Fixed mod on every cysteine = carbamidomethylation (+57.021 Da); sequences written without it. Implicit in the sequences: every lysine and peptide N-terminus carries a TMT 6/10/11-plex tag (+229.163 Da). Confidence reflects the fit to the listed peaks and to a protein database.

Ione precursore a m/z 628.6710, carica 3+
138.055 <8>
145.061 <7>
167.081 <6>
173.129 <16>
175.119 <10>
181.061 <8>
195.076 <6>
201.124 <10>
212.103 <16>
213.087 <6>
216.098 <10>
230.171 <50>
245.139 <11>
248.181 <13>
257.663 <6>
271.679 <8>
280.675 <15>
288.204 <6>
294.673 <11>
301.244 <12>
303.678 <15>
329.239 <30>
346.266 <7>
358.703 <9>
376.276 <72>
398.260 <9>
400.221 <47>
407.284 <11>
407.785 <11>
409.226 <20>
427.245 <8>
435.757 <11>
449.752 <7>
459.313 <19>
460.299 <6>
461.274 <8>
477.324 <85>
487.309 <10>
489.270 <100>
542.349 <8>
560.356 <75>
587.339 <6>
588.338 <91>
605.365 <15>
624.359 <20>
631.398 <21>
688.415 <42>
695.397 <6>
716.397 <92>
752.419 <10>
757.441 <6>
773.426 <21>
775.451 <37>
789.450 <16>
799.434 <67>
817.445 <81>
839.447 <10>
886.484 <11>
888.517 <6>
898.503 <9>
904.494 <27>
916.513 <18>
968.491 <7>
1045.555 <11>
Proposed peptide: VCVQTVESGAM[Oxidation]TK (prob. 0.99)
PTMs: oxidation on M11 | Precursor mass error: +0.7 ppm | Protein: Isocitrate dehydrogenase [NADP], mitochondrial (Idh2, P54071) | Species: Mus musculus | Measured neutral mass: 1882.991 Da
Peak annotations: 145.061: internal-SG, 173.129: internal-TV-CO, 201.124: internal-TV, 216.098: internal-SGA, 230.171: whole tag, 301.244: a1, 303.678: y3-H2O 2+, 329.239: b1, 376.276: y1, 459.313: y2-H2O, 460.299: y2-NH3, 461.274: a2, 477.324: y2, 489.270: b2, 588.338: b3, 624.359: y3, 631.398: y4-CH4SO, 688.415: y5-CH4SO, 695.397: y4, 716.397: b4, 752.419: y5, 775.451: y6-CH4SO, 789.450: a5, 799.434: b5-H2O, 817.445: b5, 839.447: y6, 888.517: a6, 898.503: b6-H2O, 904.494: y7-CH4SO, 916.513: b6, 968.491: y7, 1045.555: b7

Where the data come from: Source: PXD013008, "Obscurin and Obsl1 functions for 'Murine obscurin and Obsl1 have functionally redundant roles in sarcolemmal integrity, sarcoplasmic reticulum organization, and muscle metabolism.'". The sample analysed here came from Mus musculus. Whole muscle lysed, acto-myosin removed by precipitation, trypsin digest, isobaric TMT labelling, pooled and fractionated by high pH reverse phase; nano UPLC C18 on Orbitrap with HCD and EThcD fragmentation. Sample conditions: run type: fraction series; material: soleus muscle. Peptides were produced with trypsin as the protease. The measurements used LTQ Orbitrap Elite as the mass spectrometer and HCD for fragmentation.